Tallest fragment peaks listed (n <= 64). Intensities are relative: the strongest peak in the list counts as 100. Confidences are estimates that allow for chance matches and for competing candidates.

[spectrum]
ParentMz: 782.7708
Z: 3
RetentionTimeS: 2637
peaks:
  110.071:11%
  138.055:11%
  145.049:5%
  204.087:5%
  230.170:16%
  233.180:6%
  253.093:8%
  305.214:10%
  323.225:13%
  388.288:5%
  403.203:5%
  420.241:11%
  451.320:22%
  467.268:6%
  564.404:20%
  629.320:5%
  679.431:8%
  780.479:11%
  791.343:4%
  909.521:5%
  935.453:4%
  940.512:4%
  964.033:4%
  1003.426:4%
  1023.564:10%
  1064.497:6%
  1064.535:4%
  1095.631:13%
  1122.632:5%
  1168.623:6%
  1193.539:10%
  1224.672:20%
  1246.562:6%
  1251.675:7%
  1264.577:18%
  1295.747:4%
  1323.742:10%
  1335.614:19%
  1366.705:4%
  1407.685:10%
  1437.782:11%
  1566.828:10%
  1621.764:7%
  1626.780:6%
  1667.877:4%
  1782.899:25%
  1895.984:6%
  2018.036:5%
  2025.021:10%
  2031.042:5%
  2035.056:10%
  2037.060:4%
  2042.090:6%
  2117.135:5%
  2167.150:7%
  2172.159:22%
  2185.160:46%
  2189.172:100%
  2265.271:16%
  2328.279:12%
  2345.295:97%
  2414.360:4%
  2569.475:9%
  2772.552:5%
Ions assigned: 1782.899 -> b10+; 451.320 -> y1+; 1224.672 -> b5+; 564.404 -> y2+; 1095.631 -> b4+; 1437.782 -> b7+; 420.241 -> b1+; 780.479 -> y4+; 1323.742 -> b6+; 1023.564 -> y6+; 305.214 -> intact tag; 1566.828 -> b8+; 679.431 -> y3+; 1251.675 -> y8+; 1895.984 -> b11+; 1122.632 -> y7+; 909.521 -> y5+; 964.033 -> y11++; 1667.877 -> b9+; 1295.747 -> a6+; 1366.705 -> y9+
Rank 1: (tmtpro)-N(deam)QK(tmtpro)DEVNETDLK(tmtpro) (99%)
Mods: a TMTpro tag on the N-terminus, deamidation on N1, a TMTpro tag on K3 and a TMTpro tag on K12
Explained intensity: 28%
Cleavages seen: 10 of 11
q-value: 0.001
From protein: Amino acid transporter heavy chain SLC3A2 (Slc3a2, Q794F9)
Position in protein: 160-171
Taxon: Rattus norvegicus
Order not shown by the fragments: Q2-K3

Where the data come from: Taxonomy: Rattus norvegicus. Proteins were cut into peptides with trypsin. Spectra from Q Exactive HF.